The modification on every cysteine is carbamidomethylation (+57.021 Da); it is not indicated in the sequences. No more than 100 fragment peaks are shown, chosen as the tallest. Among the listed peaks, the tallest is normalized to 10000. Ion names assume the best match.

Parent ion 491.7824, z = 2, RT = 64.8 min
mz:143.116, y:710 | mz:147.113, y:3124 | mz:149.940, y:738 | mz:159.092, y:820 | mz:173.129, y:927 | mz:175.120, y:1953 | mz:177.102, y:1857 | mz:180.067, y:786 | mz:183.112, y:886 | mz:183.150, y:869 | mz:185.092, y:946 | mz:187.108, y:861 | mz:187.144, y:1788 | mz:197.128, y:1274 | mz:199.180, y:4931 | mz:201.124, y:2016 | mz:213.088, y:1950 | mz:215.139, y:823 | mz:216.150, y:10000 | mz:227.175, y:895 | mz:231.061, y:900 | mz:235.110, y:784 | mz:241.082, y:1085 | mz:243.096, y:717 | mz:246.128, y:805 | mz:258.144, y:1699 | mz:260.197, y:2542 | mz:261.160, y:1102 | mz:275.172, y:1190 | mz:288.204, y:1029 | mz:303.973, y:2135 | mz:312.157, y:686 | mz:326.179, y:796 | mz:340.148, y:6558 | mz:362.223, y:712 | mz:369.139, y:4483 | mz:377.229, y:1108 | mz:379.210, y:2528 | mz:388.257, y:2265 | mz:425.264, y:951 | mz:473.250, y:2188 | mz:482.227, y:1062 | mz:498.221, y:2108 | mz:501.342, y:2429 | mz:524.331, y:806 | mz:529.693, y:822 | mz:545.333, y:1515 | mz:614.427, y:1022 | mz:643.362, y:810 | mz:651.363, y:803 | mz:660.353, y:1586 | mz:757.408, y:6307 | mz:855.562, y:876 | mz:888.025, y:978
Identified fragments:
- y1, 147.113
- a2, 213.088
- b2, 241.082
- y2-NH3, 258.144
- y2, 275.172
- b3, 369.139
- y3, 388.257
- b4, 482.227
- y4, 501.342
- y5, 614.427
Rank 1: (pyro)-QEQLLLQK (prob. 0.99)
Elemental formula: C44H75N11O14 | Calculated mass: 981.5495 Da | Precursor mass error: +0.8 ppm | Bond coverage: 6 of 7 | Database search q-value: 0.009 | Neutral mass: 981.550 Da

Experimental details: Source organism: Bos taurus. Sample conditions: material: testes parenchyma. Protein digestion was performed with trypsin. The spectra come from Q Exactive, and fragmentation was by HCD.